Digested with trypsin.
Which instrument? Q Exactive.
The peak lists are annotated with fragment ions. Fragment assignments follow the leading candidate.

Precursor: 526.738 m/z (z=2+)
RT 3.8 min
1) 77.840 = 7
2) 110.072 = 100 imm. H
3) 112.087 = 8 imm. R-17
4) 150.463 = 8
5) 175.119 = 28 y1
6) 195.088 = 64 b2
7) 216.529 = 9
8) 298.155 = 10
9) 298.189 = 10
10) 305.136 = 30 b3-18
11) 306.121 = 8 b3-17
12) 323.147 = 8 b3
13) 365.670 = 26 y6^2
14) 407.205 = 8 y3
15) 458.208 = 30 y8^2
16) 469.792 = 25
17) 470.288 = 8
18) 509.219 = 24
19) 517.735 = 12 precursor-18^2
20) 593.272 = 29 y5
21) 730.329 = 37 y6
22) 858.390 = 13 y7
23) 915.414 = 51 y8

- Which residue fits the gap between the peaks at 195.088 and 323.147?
  The distance between the peaks is 128.059, which fits the residue mass of glutamine (Q), 128.059.

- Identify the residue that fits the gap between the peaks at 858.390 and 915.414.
  The separation is 57.024, consistent with glycine (G) at residue mass 57.021.

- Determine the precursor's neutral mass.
  1051.461 Da, calculated as (m/z − 1.00728) × 2.

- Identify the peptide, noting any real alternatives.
  #1 HGQHGEMTR, 99%

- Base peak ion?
  The peak at m/z 110.072 is the ion imm. H, which here means the immonium ion of histidine.

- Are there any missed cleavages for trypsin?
  No missed cleavages.